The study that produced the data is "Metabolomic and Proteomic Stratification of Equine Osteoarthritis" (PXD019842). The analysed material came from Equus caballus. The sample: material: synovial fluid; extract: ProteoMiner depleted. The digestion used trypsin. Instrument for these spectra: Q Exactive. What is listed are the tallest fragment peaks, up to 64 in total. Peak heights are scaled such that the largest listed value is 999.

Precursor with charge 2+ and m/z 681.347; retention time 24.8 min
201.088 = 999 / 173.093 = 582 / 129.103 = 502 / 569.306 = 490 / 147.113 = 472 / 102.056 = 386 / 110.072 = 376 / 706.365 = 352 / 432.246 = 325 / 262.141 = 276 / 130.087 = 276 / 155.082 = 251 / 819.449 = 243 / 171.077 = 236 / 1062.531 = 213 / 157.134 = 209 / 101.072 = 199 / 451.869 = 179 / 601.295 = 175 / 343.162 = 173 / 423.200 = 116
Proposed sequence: AEVDQIHHGLDK
Estimated confidence: 0.99
Monoisotopic mass: 1360.6735 Da
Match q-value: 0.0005
Neutral mass: 1360.679 Da
Stretches of unproven order: A1-E2, D4-Q5, G9-L10
Ions assigned: {"b2": 201.09, "a2": 173.09, "y1-H2O": 129.10, "y5": 569.31, "y1": 147.11, "immonium E": 102.06, "immonium H": 110.07, "y6": 706.37, "y4": 432.25, "y2": 262.14, "y1-NH3": 130.09, "y7": 819.45, "y9": 1062.53, "immonium Q": 101.07, "internal VDQ": 343.16, "internal HGLD": 423.20}